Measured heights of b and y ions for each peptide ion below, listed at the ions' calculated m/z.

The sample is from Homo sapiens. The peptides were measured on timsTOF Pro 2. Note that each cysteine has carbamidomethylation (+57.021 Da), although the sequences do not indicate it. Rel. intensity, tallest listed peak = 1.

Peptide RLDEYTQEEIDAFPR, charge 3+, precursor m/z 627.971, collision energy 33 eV
272.172; 0.436 = y2
385.219; 0.379 = b3
389.690; 0.507 = b6++
419.240; 0.388 = y3
488.740; 0.379 = y8++
490.277; 0.317 = y4
514.262; 0.317 = b4
518.241; 0.577 = b8++
605.304; 0.731 = y5
677.325; 1.000 = b5
718.388; 0.427 = y6
778.373; 0.247 = b6
847.431; 0.538 = y7
854.397; 0.141 = b14++
863.402; 0.225 = y14++
906.432; 0.238 = b7
976.473; 0.749 = y8
1035.474; 0.366 = b8
1104.532; 0.344 = y9
1164.517; 0.251 = b9
1205.580; 0.163 = y10
1277.601; 0.211 = b10
1392.628; 0.264 = b11

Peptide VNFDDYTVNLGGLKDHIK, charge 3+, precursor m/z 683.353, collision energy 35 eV
214.119; 0.283 = b2
260.197; 0.286 = y2
361.187; 0.228 = b3
397.256; 0.385 = y3
434.256; 0.231 = y8++
476.214; 0.176 = b4
490.798; 0.374 = y9++
512.283; 0.217 = y4
547.819; 0.278 = y10++
591.241; 0.126 = b5
597.354; 0.190 = y11++
640.378; 0.228 = y5
647.878; 0.417 = y12++
729.409; 0.742 = y13++
753.462; 0.071 = y6
754.304; 0.121 = b6
786.923; 0.223 = y14++
810.483; 0.247 = y7
844.436; 0.354 = y15++
855.352; 0.223 = b7
867.505; 0.813 = y8
894.931; 0.025 = b16++
917.970; 1.000 = y16++
954.420; 0.184 = b8
974.992; 0.442 = y17++
980.589; 0.184 = y9
1094.632; 0.330 = y10
1193.700; 0.190 = y11
1294.748; 0.110 = y12

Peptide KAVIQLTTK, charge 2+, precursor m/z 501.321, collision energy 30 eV
349.208; 0.397 = y3
462.292; 0.412 = y4
540.350; 0.423 = b5
590.351; 0.289 = y5
653.434; 0.531 = b6
703.435; 0.655 = y6
754.482; 0.283 = b7
802.503; 1.000 = y7
873.540; 0.469 = y8

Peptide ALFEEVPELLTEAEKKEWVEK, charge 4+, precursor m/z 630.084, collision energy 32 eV
276.155; 0.274 = y2
332.197; 0.566 = b3
461.239; 0.312 = b4
473.771; 0.559 = y7++
561.303; 0.507 = y4
573.811; 0.208 = y9++
590.282; 0.719 = b5
638.333; 0.372 = y10++
688.856; 0.497 = y11++
689.350; 1.000 = b6
690.346; 0.368 = y5
745.398; 0.684 = y12++
786.403; 0.094 = b7
801.940; 0.607 = y13++
818.441; 0.201 = y6
866.462; 0.215 = y14++
914.491; 0.281 = b16++
914.988; 0.667 = y15++
915.446; 0.170 = b8
946.536; 0.375 = y7
964.522; 0.316 = y16++
1029.044; 0.285 = y17++
1146.615; 0.156 = y9
1376.706; 0.097 = y11

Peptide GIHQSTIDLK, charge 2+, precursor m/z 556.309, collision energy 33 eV
260.197; 0.668 = y2
308.172; 0.494 = b3
375.224; 0.518 = y3
523.262; 0.436 = b5
589.356; 0.390 = y5
624.310; 0.587 = b6
676.388; 0.698 = y6
737.394; 0.337 = b7
804.446; 0.668 = y7
852.421; 0.355 = b8
941.505; 1.000 = y8
965.505; 0.430 = b9

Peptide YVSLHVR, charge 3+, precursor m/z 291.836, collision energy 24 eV
206.127; 0.672 = y3++
274.187; 0.312 = y2
306.185; 0.426 = y5++
411.246; 1.000 = y3
524.330; 0.344 = y4
600.314; 0.025 = b5
611.362; 0.686 = y5

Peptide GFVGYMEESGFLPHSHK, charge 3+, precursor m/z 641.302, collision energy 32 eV
284.172; 0.279 = y2
304.166; 0.201 = b3
361.187; 0.169 = b4
371.204; 0.276 = y3
505.264; 0.295 = y9++
508.263; 0.220 = y4
569.786; 0.241 = y10++
605.315; 0.547 = y5
634.307; 0.182 = y11++
655.291; 0.257 = b6
699.827; 0.732 = y12++
718.399; 0.156 = y6
781.359; 0.300 = y13++
784.333; 0.158 = b7
809.870; 1.000 = y14++
859.404; 0.646 = y15++
865.468; 0.056 = y7
922.489; 0.265 = y8
932.938; 0.255 = y16++
1000.408; 0.147 = b9
1009.521; 0.257 = y9
1138.564; 0.150 = y10
1204.498; 0.070 = b11
1267.607; 0.150 = y11
1398.647; 0.147 = y12

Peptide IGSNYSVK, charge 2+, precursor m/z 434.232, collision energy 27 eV
258.145; 0.240 = b3
333.213; 0.179 = y3
496.277; 0.084 = y4
610.320; 0.097 = y5
622.283; 0.096 = b6
697.352; 0.269 = y6
754.373; 1.000 = y7

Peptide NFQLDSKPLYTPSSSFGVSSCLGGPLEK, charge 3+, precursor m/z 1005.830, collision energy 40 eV
262.119; 0.657 = b2
276.155; 0.332 = y2
389.239; 0.668 = y3
390.177; 0.668 = b3
437.229; 0.714 = y8++
480.745; 0.440 = y9++
486.292; 0.577 = y4
503.261; 0.634 = b4
524.261; 0.737 = y10++
543.314; 0.297 = y5
573.795; 0.548 = y11++
600.335; 0.480 = y6
602.306; 0.600 = y12++
603.811; 0.560 = b10++
618.288; 0.417 = b5
654.335; 0.509 = b11++
675.840; 0.292 = y13++
705.320; 0.543 = b6
713.419; 0.617 = y7
762.872; 0.657 = y15++
789.894; 0.389 = b14++
833.410; 0.371 = b15++
833.415; 1.000 = b7
854.914; 0.628 = y17++
873.450; 0.360 = y8
905.438; 0.394 = y18++
906.944; 0.543 = b16++
935.455; 0.777 = b17++
960.482; 0.440 = y9
984.989; 0.440 = b18++
986.970; 0.326 = y19++
1028.505; 0.411 = b19++
1043.512; 0.428 = y20++
1043.552; 0.337 = b9
1047.514; 0.749 = y10
1092.038; 0.303 = y21++
1146.582; 0.869 = y11
1199.602; 0.663 = y23++
1203.604; 0.360 = y12
1206.615; 0.297 = b10
1208.578; 0.337 = b22++
1237.089; 0.440 = b23++
1257.115; 0.337 = y24++
1265.600; 0.120 = b24++
1307.663; 0.503 = b11
1313.657; 0.326 = y25++
1314.126; 0.600 = b25++
1350.672; 0.177 = y13
1370.668; 0.503 = b26++
1377.686; 0.543 = y26++
1435.189; 0.543 = b27++
1437.704; 0.120 = y14
1524.736; 0.240 = y15

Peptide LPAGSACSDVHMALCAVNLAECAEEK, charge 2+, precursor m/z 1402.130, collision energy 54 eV
339.203; 0.170 = b4
1095.489; 0.962 = b11
1233.578; 0.170 = y11
1393.609; 1.000 = y12
1577.730; 0.660 = y14

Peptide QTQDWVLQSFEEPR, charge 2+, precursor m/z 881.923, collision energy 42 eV
272.172; 0.777 = y2
530.257; 1.000 = y4
659.278; 0.706 = b5
677.325; 0.732 = y5
758.347; 0.089 = b6
764.357; 0.482 = y6
871.431; 0.348 = b7
892.416; 0.411 = y7
999.489; 0.679 = b8
1005.500; 0.080 = y8
1104.568; 0.500 = y9
1290.648; 0.643 = y10
1405.675; 0.455 = y11
1533.733; 0.893 = y12

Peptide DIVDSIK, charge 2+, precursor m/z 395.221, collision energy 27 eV
260.197; 0.485 = y2
347.229; 0.373 = y3
462.256; 0.510 = y4
561.324; 1.000 = y5
674.408; 0.531 = y6

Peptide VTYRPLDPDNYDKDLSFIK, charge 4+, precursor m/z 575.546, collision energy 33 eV
260.197; 0.313 = y2
520.288; 0.357 = b4
586.291; 0.423 = b10++
607.381; 0.472 = y5
621.822; 0.703 = y10++
722.408; 0.439 = y6
727.862; 1.000 = y12++
730.425; 0.297 = b6
845.452; 0.335 = b7
846.897; 0.104 = b14++
850.503; 0.242 = y7
890.444; 0.632 = y15++
965.530; 0.143 = y8
1057.531; 0.396 = b9
1128.594; 0.368 = y9
1242.636; 0.176 = y10
1454.716; 0.324 = y12